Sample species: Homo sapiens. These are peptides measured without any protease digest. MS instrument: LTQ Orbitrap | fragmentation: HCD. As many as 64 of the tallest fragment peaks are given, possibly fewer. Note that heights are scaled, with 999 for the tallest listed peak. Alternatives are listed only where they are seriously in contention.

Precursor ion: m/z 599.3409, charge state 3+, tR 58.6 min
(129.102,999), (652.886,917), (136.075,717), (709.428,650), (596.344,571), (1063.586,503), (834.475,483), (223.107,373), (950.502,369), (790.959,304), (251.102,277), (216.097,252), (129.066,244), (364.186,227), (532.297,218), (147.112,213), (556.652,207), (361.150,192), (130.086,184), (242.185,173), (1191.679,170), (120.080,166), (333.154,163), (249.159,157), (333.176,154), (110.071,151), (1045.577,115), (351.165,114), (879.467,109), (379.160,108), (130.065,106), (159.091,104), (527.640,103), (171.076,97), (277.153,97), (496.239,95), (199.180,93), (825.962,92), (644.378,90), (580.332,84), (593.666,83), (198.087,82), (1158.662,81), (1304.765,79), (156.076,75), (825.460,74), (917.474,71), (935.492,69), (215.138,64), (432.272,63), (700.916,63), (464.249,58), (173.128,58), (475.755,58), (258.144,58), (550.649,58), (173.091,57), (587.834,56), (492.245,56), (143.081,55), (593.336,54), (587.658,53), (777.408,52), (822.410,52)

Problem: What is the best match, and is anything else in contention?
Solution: GASYILKLANRLYGEK - 0.99

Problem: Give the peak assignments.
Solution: 147.112 [y1 +K] | 333.176 [y3 +GE] | 496.239 [y4 +Y] | 879.467 [y7 +NRL] | 950.502 [y8 +A] | 475.755 [y8 2+] | 1063.586 [y9 +L] | 532.297 [y9 2+] | 1191.679 [y10 +K] | 596.344 [y10 2+] | 1304.765 [y11 +L] | 652.886 [y11 2+] | 709.428 [y12 2+ +I] | 790.959 [y13 2+ +Y] | 527.640 [y13 3+] | 834.475 [y14 2+ +S] | 556.652 [y14 3+] | 580.332 [y15 3+ +A] | 129.066 [b2 +GA] | 216.097 [b3 +S] | 379.160 [b4 +Y] | 492.245 [b5 +I] | 129.102 [y1-H2O] | 130.086 [y1-NH3] | 258.144 [y2-H2O] | 1045.577 [y9-H2O] | 587.834 [y10-NH3 2+] | 644.378 [y11-NH3 2+] | 700.916 [y12-NH3 2+] | 825.962 [y14-NH3 2+] | 198.087 [b3-H2O] | 361.150 [b4-H2O] | 351.165 [a4] | 464.249 [a5] | 593.336 [parent-H2O 3+] | 593.666 [parent-NH3 3+] | 223.107 [int(SY-CO)] | 242.185 [int(LK)] | 249.159 [int(YI-CO)] | 251.102 [int(SY)] | 277.153 [int(YI)] | 364.186 [int(SYI)] | 136.075 [imm(Y)]